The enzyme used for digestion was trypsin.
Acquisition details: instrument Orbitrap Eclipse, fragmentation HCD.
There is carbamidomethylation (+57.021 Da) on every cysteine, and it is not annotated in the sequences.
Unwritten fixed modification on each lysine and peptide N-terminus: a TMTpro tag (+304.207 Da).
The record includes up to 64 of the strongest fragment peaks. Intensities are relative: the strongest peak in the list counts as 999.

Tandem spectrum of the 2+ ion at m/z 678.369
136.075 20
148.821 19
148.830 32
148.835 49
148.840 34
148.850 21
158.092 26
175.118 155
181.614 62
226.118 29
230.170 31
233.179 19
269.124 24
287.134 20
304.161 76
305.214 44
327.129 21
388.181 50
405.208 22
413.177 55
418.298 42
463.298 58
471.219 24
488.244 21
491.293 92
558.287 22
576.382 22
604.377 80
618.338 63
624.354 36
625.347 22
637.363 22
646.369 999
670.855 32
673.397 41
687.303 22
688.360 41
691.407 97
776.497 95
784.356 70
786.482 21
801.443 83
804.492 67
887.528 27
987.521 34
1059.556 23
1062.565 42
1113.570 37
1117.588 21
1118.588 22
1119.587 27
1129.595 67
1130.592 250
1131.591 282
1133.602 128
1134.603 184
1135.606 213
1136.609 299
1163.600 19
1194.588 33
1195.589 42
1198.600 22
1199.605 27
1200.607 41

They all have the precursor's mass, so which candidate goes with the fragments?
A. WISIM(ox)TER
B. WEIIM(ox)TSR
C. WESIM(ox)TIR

Final answer: A, WISIM(ox)TER. Matched ions (b and y): 7 for A, 2 for B and 2 for C.

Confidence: 99%
Labelled peaks:
646.369	p-CH4SO(2+)
175.118	y1
691.407	b3
776.497	a4
491.293	b1
801.443	y7-CH4SO
604.377	b2
304.161	y2
804.492	b4
463.298	a1
388.181	y3-NH3
305.214	tag ion
673.397	b3-H2O
688.360	y6-CH4SO
887.528	b5-CH4SO
158.092	y1-NH3
576.382	a2
405.208	y3
786.482	b4-H2O
488.244	y4-CH4SO
287.134	y2-NH3
1163.600	b7-H2O